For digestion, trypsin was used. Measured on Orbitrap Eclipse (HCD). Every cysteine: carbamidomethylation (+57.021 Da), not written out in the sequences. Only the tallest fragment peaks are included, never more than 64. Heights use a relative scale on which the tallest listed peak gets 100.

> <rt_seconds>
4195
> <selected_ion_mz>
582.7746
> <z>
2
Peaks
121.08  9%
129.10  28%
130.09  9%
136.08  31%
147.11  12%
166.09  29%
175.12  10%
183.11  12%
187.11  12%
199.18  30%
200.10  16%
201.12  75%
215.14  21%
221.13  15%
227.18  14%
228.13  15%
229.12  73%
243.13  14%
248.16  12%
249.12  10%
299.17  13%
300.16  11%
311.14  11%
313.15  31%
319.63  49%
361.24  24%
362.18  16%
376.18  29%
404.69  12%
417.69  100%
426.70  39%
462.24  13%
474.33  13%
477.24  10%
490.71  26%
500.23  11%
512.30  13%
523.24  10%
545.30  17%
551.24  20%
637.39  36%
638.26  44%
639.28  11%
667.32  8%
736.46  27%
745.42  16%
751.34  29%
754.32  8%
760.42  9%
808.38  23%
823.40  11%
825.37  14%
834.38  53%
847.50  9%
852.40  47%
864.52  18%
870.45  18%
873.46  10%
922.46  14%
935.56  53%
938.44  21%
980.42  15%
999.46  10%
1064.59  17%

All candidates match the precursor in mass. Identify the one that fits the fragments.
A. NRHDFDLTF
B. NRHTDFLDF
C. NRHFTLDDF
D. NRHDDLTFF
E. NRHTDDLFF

Answer: D
The matched b and y ions number 4 for A, 3 for B, 3 for C, 11 for D and 6 for E.

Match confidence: secure
Explained peaks:
- 166.09: y1
- 313.15: y2
- 523.24: b4
- 638.26: b5
- 319.63: b5²⁺
- 751.34: b6
- 376.18: b6²⁺
- 852.40: b7
- 426.70: b7²⁺
- 999.46: b8
- 500.23: b8²⁺
- 834.38: b7-H2O
- 417.69: b7-H2O²⁺
Likely also present: VEAQVYILTK (2+), giving y1 147.11, b2 229.12, y2 248.16, b3 300.16, y3 361.24, y4 474.33, y5 637.39, y6 736.46, y7 864.52, y8 935.56, y9 1064.59